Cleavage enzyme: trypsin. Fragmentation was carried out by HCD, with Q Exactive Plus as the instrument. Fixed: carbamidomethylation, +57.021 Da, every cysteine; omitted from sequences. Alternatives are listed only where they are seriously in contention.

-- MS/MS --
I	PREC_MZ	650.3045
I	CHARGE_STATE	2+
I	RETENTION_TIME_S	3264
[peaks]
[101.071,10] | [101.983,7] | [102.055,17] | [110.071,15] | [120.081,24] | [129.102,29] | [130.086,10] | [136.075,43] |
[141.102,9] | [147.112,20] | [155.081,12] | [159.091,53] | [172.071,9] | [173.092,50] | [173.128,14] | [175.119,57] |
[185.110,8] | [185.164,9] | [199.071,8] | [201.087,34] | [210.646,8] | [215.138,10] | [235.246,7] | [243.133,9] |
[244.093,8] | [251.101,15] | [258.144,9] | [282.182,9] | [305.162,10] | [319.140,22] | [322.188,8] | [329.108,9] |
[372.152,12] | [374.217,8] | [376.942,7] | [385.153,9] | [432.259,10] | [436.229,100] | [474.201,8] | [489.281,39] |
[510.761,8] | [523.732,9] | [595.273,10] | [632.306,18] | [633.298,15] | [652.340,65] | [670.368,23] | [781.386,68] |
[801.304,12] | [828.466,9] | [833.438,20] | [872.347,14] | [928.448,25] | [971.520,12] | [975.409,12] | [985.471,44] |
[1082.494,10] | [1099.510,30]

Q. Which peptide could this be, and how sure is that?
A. AENGFEYGSGLR (confidence 99%)

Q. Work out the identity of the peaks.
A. 102.06 (immonium E), 120.08 (immonium F), 136.08 (immonium Y), 172.07 (internal NG), 173.09 (a2), 175.12 (y1), 201.09 (b2), 244.09 (internal EN), 258.14 (internal SGL), 319.14 (internal NGF), 372.15 (b4), 432.26 (y4), 489.28 (y5), 652.34 (y6), 781.39 (y7), 928.45 (y8), 985.47 (y9), 1082.49 (y10-NH3), 1099.51 (y10)

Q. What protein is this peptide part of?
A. Carbonic anhydrase (MARPO_0012s0067, A0A2R6XJ12), residues 79 to 90; the same sequence is also encoded elsewhere (other genes: 6).

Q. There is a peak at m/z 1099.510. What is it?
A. Peak at m/z 1099.510, assigned y10: the last 10 residues (NGFEYGSGLR), charge 1+.

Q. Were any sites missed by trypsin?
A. Zero.